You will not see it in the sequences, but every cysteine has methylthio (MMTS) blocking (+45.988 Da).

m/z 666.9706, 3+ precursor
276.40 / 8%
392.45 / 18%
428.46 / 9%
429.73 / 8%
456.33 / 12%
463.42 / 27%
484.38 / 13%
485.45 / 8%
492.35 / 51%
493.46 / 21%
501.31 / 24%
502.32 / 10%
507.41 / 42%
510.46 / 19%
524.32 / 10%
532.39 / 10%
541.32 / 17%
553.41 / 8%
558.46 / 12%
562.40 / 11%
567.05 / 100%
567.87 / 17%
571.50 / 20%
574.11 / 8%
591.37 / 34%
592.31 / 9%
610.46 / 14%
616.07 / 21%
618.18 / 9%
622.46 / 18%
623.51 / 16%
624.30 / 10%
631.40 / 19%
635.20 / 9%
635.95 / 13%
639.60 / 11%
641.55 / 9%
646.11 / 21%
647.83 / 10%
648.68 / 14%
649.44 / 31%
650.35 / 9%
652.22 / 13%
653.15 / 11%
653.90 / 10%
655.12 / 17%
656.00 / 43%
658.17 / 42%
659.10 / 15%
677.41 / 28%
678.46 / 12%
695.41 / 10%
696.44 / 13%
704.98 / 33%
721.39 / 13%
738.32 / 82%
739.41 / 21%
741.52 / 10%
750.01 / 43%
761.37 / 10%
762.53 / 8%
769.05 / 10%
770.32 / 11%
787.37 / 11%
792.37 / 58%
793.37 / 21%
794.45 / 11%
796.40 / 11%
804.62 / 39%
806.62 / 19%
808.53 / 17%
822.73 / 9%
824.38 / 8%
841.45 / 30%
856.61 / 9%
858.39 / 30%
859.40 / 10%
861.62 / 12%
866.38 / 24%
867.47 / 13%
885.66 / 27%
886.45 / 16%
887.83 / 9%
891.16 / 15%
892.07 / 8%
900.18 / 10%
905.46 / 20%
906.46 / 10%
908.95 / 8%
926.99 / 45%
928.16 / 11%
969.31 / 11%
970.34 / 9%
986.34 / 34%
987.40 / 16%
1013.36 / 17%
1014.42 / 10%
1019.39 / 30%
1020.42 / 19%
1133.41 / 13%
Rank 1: SGENLDNGAQFQFQANMK - 0.99
Modifications: none
Calculated monoisotopic mass: 1997.8901 Da
Bonds covered: 12 of 17
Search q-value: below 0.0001
Neutral mass: 1997.890 Da
Order taken from the database: S1-N4, D6-G8
Fragment assignments: 429.73 = b9++, 463.42 = y4, 501.31 = b5, 502.32 = b5 iso1, 507.41 = y8++, 567.05 = b11++, 571.50 = y9++, 591.37 = y5, 592.31 = y5 iso1, 631.40 = b12++, 704.98 = b13++, 738.32 = y6, 739.41 = y6 iso1, 750.01 = y13++, 769.05 = b14++, 787.37 = b8, 804.62 = b15++, 806.62 = y14++, 858.39 = b9, 859.40 = b9 iso1, 861.62 = b16++, 866.38 = y7, 867.47 = y7 iso1, 926.99 = b17++, 986.34 = b10, 987.40 = b10 iso1, 1013.36 = y8, 1014.42 = y8 iso1, 1133.41 = b11

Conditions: Source organism: Bemisia tabaci. Enzymatic digestion was performed using trypsin. Acquisition instrument: LTQ Orbitrap Velos. Expect fragment mass errors of up to 0.5 m/z.